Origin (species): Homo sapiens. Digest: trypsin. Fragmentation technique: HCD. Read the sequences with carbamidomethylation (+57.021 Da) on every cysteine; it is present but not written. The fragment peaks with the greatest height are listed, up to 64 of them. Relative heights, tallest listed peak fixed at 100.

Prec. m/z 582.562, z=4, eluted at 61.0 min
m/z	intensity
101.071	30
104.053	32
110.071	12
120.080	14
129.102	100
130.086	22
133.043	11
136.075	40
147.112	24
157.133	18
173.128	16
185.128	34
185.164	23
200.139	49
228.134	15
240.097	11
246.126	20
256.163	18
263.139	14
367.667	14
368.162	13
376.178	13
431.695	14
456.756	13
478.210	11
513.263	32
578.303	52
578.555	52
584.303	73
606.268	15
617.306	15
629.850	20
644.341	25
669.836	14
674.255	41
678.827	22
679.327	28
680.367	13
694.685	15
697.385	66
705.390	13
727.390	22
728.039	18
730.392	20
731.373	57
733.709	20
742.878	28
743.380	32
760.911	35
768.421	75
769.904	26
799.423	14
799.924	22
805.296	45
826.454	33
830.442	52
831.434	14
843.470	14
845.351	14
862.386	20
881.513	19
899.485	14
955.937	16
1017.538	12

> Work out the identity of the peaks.
147.112 y1 +K
456.756 y7^2
678.827 y11^2
742.878 y12^2 +K
799.423 y13^2 +L
899.485 y15^2 +SI
680.367 y17^3 +IQ
733.709 y18^3 +C
617.306 b5
730.392 b6 +I
843.470 b7 +L
694.685 b17^3
129.102 y1-H2O
130.086 y1-NH3
669.836 y11-H2O^2
826.454 b7-NH3
578.303 precursor-NH3^4
101.071 Imm-Q
104.053 Imm-M
110.071 Imm-H
133.043 Imm-C(cam)
578.555 precursor-NH3^4 M+1
679.327 y11^2 M+1
743.380 y12^2 M+1
799.924 y13^2 M+1

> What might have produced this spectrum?
1. KCIQSILKEEGEHIREMVK (very high)

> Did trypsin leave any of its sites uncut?
3 missed: after K1, K8 and R15.

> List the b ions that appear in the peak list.
b5, b6, b7 and b17.